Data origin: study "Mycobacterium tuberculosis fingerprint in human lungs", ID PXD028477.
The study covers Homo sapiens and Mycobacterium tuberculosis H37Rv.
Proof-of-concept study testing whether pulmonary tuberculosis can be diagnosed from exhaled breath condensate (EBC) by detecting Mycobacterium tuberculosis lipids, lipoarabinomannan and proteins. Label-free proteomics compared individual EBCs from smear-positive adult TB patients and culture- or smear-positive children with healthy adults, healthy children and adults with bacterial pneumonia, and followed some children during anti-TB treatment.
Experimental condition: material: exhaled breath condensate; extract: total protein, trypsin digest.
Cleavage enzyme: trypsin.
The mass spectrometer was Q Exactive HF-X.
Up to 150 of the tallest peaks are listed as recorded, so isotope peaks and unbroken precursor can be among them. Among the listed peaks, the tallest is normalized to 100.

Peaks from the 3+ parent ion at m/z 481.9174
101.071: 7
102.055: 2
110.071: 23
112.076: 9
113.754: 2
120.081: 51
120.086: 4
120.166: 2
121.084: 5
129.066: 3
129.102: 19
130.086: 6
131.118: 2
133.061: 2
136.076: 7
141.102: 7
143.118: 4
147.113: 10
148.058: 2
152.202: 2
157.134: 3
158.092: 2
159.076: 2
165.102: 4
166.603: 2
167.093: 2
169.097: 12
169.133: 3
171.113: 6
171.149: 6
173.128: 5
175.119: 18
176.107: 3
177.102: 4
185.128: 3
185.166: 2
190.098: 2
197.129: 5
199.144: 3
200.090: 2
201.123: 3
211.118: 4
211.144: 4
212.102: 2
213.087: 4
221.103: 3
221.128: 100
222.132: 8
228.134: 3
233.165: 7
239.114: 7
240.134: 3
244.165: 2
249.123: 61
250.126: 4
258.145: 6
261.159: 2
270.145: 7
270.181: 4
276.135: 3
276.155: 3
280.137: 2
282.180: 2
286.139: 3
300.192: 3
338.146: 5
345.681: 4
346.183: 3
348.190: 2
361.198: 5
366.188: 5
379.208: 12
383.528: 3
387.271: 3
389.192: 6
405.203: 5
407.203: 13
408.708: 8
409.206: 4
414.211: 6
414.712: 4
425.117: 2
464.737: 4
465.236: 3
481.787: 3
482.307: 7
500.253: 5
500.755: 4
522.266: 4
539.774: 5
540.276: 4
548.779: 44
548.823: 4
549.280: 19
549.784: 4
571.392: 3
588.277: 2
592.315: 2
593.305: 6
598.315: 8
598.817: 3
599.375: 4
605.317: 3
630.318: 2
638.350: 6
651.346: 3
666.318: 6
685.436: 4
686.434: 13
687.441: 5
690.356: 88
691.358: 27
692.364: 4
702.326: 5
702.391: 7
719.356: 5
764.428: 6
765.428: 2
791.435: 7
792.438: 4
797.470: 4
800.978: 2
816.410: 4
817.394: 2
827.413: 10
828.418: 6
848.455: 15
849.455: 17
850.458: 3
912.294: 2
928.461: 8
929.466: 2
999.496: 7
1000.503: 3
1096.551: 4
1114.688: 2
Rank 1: TFVPATHPAFAER 0.99
PTMs: none
Elemental formula: C67H98N18O18
Monoisotopic mass: 1442.7306 Da
Precursor mass error: -0.2 ppm
Share of listed intensity explained: 62%
Bond coverage: 9 of 12
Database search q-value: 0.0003
Protein: Polyphosphate kinase (ppk, P9WHV9)
Location: 369-381
Observed mass: 1442.730 Da
Order not shown by the fragments: T1-F2, F10-E12
Peak identities:
| m/z | ion |
|---|---|
| 175.119 | y1 +R |
| 522.266 | y4 +FAE |
| 593.305 | y5 +A |
| 690.356 | y6 +P |
| 345.681 | y6^2 |
| 827.413 | y7 +H |
| 414.211 | y7^2 |
| 928.461 | y8 +T |
| 464.737 | y8^2 |
| 999.496 | y9 +A |
| 500.253 | y9^2 |
| 1096.551 | y10 +P |
| 548.779 | y10^2 |
| 366.188 | y10^3 |
| 598.315 | y11^2 +V |
| 249.123 | b2 +TF |
| 348.190 | b3 +V |
| 158.092 | y1-NH3 |
| 405.203 | y7-H2O^2 |
| 539.774 | y10-H2O^2 |
| 221.128 | a2 |
| 141.102 | PA-CO internal |
| 169.097 | PA internal |
| 169.133 | VP-CO internal |
| 197.129 | VP internal |
| 211.118 | TH-CO internal |
| 221.103 | TH-H2O internal |
| 239.114 | TH internal |
| 270.145 | PAT internal |
| 407.203 | PATH internal |
| 102.055 | immonium E |
| 110.071 | immonium H |
| 120.081 | immonium F |
| 121.084 | immonium F+i |
| 222.132 | a2+i |
| 250.126 | b2+i |
| 346.183 | y6^2+i |
| 414.712 | y7^2+i |
| 465.236 | y8^2+i |
| 500.755 | y9^2+i |
| 540.276 | y10-H2O^2+i |
| 549.280 | y10^2+i |
| 549.784 | y10^2+2i |
| 598.817 | y11^2+i |
| 691.358 | y6+i |
| 692.364 | y6+2i |
| 828.418 | y7+i |
| 929.466 | y8+i |
| 1000.503 | y9+i |